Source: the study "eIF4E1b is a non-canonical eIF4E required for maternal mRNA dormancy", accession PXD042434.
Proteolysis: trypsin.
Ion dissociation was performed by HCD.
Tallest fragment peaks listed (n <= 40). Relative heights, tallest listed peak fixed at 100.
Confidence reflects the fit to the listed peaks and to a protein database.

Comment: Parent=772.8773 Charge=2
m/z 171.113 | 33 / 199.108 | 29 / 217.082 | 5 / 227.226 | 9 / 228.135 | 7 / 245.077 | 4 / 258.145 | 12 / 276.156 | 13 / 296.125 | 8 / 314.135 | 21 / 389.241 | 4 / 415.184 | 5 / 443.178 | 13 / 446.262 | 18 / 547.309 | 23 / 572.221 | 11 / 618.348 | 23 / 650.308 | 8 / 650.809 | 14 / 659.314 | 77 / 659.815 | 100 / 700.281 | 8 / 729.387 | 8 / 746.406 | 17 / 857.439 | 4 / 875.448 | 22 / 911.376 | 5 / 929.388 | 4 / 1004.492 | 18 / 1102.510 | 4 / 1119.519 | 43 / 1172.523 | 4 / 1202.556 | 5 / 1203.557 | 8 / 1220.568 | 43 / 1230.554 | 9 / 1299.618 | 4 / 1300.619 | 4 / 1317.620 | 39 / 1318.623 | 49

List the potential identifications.
GGIPTDEEQATGLEK
Certainty: 99%

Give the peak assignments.
171.113 is internal GI, 199.108 is internal PT, 217.082 is internal TD, 228.135 is b3, 245.077 is internal DE, 258.145 is y2-H2O, 276.156 is y2, 296.125 is internal PTD-H2O, 314.135 is internal PTD, 389.241 is y3, 443.178 is internal PTDE, 446.262 is y4, 547.309 is y5, 572.221 is internal PTDEE, 618.348 is y6, 650.308 is y12-H2O++, 659.314 is y12++, 659.815 is y12++ isotope, 700.281 is internal PTDEEQ, 746.406 is y7, 857.439 is y8-H2O, 875.448 is y8, 1004.492 is y9, 1119.519 is y10, 1202.556 is y11-H2O, 1220.568 is y11, 1299.618 is y12-H2O, 1300.619 is y12-H2O isotope, 1317.620 is y12, 1318.623 is y12 isotope

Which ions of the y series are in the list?
y2, y3, y4, y5, y6, y7, y8, y9, y10, y11 and y12.

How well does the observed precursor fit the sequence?
The error is +2.2 ppm, given a calculated m/z of 772.8756.

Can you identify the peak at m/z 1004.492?
m/z 1004.492 is labelled y9, which refers to the last 9 residues (EEQATGLEK), charge 1+.

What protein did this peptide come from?
Cytochrome c oxidase subunit 5B, mitochondrial (cox5ba, Q6IQU9), residues 32 to 46.